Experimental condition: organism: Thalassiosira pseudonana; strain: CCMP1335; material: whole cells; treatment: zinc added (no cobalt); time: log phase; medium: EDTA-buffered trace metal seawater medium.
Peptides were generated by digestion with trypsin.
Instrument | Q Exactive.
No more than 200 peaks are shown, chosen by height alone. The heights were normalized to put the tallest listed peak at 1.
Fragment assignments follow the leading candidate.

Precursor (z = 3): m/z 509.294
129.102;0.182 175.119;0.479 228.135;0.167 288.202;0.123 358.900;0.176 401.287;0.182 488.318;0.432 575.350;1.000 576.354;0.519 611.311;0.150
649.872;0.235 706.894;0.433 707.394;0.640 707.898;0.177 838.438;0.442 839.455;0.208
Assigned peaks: 175.119 is y(1), 228.135 is b(2), 288.202 is y(2), 401.287 is y(3), 488.318 is y(4), 575.350 is y(5), 576.354 is y(5) isotope, 649.872 is y(11)(2+), 706.894 is y(12)(2+), 707.394 is y(12)(2+) isotope, 707.898 is y(12)(2+) 2nd isotope, 838.438 is b(7)
Assignment: INIRPDEISSIIR
Estimated probability: 0.70
Could also be: INLRPDEISSIIR, 0.30
The I/L forms fit the peaks equally well.